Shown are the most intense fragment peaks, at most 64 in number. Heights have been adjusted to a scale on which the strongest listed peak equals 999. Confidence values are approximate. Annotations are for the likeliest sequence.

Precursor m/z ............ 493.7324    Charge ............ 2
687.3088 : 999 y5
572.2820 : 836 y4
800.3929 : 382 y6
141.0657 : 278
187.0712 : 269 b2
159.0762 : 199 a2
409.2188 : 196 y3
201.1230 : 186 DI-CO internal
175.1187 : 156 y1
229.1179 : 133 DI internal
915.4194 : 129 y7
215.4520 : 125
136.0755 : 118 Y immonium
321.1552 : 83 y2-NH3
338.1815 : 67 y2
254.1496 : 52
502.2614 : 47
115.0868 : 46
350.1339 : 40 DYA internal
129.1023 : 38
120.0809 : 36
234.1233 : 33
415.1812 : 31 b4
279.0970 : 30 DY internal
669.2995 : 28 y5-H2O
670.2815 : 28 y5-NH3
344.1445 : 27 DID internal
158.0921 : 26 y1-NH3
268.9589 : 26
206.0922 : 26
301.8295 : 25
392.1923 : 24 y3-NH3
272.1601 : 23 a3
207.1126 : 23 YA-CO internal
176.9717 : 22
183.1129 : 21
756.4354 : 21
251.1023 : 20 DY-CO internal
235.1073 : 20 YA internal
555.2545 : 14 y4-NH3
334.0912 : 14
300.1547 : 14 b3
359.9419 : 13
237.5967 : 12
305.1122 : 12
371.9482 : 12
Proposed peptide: ADIDYAYR, 99%
Calculated monoisotopic mass: 985.4505 Da
Backbone bonds with an ion: 7 of 7
Protein: Small ribosomal subunit protein uS3 (rpsC, P73314)
Protein's organism: Synechocystis sp.
Neutral mass: 985.450 Da

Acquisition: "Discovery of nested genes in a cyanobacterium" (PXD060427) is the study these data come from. Sample: Synechocystis sp. PCC 6803. The sample: strain: PCC 6803 wild type; material: cells; genotype: wild type carrying rhamnose-inducible FLAG-tagged protein plasmid; medium: CD medium, high-density cultivation; time: 24 h after rhamnose induction; extract: anti-FLAG co-immunoprecipitation eluate. Digestion protease: trypsin. Recorded on Q Exactive HF. Note that fragments of known charge are reported as if singly charged.